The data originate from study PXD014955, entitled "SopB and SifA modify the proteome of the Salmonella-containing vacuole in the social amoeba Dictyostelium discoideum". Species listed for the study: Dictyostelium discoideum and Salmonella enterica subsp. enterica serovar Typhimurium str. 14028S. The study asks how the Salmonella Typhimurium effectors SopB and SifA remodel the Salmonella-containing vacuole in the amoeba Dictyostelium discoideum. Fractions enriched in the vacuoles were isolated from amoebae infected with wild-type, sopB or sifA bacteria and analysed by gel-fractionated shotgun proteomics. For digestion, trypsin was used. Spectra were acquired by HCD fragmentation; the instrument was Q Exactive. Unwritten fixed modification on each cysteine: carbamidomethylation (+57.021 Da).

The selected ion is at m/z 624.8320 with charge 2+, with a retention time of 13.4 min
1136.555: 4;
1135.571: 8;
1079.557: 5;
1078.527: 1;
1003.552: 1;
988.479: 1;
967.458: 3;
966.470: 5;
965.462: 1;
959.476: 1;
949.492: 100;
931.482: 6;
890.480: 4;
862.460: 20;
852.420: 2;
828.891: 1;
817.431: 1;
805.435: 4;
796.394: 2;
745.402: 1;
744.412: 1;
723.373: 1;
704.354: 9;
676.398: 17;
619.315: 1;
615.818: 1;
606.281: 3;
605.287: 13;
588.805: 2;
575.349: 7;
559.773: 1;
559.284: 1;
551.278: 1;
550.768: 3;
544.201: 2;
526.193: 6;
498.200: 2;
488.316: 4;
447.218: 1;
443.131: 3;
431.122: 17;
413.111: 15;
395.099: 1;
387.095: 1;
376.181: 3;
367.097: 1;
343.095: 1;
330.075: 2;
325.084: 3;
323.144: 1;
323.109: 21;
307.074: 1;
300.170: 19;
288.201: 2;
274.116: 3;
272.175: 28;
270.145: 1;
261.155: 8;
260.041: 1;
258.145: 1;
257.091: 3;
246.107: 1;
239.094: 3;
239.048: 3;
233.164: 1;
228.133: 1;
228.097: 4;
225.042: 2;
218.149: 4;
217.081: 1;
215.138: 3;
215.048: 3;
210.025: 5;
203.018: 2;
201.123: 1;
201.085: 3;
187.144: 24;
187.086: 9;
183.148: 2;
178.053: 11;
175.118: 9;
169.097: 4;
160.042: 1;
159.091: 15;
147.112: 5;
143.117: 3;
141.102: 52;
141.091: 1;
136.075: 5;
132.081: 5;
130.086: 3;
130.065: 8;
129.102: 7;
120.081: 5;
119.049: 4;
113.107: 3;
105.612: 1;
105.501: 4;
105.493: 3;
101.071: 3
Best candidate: IWSGETSSLIR
Est. probability: 99%
Could also be: none found
PTMs: none | Monoisotopic mass: 1247.6510 Da | Error: -1.2 ppm | Matched intensity: 39% | Measured neutral mass: 1247.649 Da
Fragment matches:
949.492 → y9
272.175 → a2
862.460 → y8
300.170 → b2
676.398 → y6
159.091 → imm. W
175.118 → y1
1135.571 → y10
575.349 → y5
931.482 → y9-H2O
805.435 → y7
488.316 → y4
288.201 → y2
559.773 → y10-NH3(2+)
559.284 → y10-H2O(2+)